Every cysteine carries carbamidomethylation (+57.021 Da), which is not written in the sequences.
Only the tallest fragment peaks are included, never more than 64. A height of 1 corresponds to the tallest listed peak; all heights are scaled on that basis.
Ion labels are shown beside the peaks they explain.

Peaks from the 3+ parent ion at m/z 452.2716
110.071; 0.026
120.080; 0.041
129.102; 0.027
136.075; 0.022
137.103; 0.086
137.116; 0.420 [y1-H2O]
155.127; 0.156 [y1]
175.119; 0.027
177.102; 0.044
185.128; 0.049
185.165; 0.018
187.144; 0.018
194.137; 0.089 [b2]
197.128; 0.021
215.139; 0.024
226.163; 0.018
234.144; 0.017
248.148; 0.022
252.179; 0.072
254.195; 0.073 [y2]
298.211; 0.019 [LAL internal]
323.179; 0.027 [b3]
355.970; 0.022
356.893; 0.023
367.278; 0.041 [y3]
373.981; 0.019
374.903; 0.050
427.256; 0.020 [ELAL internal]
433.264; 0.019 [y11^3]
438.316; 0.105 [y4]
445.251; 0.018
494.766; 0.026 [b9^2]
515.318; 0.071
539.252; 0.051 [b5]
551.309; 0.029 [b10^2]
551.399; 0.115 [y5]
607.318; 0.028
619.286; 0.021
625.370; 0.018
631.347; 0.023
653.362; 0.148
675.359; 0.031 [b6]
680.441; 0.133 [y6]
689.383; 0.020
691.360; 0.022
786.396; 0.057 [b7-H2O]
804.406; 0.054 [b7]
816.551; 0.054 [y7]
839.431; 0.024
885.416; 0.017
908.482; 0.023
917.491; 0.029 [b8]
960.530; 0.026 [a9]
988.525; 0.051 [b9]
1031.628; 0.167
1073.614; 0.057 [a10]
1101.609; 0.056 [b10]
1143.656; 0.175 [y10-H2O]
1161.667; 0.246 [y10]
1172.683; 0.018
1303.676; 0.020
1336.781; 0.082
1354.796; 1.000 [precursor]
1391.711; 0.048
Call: GK(+8)ESEK(+8)ELALVK(+8)
P(correct): 0.99
Modifications: a heavy SILAC label on K2, a heavy SILAC label on K6 and a heavy SILAC label on K12
Error: -0.0 ppm
From protein: Cation-dependent mannose-6-phosphate receptor (M6PR, P20645)

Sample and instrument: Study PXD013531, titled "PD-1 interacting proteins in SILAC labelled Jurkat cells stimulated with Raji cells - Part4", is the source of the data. In terms of species, the sample is from Homo sapiens. The sample: strain: Jurkat T cells with heavy-labelled Raji B cells; material: PD-1-OST affinity-purified complexes from cell lysate; extract: Strep-Tactin affinity purification. The protease used was trypsin. Mass spectrometer used: Orbitrap Fusion Lumos. Multiply charged fragments may be listed at their singly charged m/z, since the data were charge-deconvoluted.